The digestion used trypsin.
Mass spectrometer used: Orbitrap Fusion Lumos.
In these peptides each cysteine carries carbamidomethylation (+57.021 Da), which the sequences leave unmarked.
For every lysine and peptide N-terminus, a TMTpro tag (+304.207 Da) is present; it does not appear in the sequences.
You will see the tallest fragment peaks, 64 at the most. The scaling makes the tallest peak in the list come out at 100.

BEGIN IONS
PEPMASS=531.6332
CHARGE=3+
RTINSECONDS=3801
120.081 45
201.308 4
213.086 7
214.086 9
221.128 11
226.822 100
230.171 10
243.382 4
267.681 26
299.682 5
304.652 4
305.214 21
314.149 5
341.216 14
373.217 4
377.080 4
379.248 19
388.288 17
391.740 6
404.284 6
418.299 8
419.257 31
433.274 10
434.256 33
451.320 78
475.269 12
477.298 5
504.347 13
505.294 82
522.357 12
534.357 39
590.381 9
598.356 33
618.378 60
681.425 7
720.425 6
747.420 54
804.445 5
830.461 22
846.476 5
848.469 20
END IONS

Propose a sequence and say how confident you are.
EALETFM[Oxidation]K - 0.99

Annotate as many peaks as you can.
| m/z | ion |
|---|---|
| 451.320 | y1 |
| 598.356 | y2 |
| 299.682 | y2++ |
| 373.217 | y3++ |
| 846.476 | y4 |
| 434.256 | b1 |
| 505.294 | b2 |
| 618.378 | b3 |
| 747.420 | b4 |
| 848.469 | b5 |
| 534.357 | y2-CH4SO |
| 267.681 | y2-CH4SO++ |
| 681.425 | y3-CH4SO |
| 341.216 | y3-CH4SO++ |
| 830.461 | b5-H2O |
| 477.298 | a2 |
| 590.381 | a3 |
| 120.081 | imm F |
| 305.214 | tag ion |

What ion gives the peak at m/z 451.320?
The signal at m/z 451.320 corresponds to y1, namely the last residue (K), charge 1+.

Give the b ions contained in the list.
b1, b2, b3, b4 and b5.